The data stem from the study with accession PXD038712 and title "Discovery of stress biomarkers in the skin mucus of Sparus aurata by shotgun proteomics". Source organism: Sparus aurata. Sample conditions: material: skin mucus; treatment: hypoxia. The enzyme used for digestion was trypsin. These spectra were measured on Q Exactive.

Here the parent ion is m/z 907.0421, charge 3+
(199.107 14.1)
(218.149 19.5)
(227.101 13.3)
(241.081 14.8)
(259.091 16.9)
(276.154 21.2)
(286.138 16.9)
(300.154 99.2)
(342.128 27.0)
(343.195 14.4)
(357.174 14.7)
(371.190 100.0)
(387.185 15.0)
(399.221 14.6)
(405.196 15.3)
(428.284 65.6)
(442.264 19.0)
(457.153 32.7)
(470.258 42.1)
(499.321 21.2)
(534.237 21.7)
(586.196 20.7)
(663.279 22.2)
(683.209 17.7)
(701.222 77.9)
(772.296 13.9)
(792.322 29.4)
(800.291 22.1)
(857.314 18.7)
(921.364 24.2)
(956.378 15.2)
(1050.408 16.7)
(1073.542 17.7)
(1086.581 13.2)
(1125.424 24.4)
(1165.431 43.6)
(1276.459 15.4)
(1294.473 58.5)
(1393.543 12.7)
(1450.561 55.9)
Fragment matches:
ion	m/z
y2 +EK	276.154
y3 +E	405.196
y4 +E	534.237
y5 +E	663.279
y6 +E	792.322
y7 +E	921.364
y8 +E	1050.408
y9 +D	1165.431
y10 +E	1294.473
y11 +V	1393.543
y12 +G	1450.561
y19^2	1125.424
b3 +ADL	300.154
b4 +A	371.190
b5 +V	470.258
y3-H2O	387.185
y10-H2O	1276.459
a4	343.195
a5	442.264
PE-CO internal	199.107
PE internal	227.101
EE-H2O internal	241.081
EE internal	259.091
GVE internal	286.138
PED internal	342.128
DLAV internal	399.221
PEDD internal	457.153
PEDDE internal	586.196
PEDDED internal	701.222
Call: ADLAVPEDDEDVGVEDEEEEEEEK [0.99]
Elemental formula: C110H167N25O55 | Theoretical neutral mass: 2718.1039 Da | Error: +0.2 ppm | Backbone bonds with an ion: 14 of 23 | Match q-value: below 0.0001 | Protein match: Caveolae associated protein 2a (CAVIN2, A0A671W2Q9) | Taxon: Sparus aurata | Order not fixed by the main ion series: A1-L3, P6-V12, E23-K24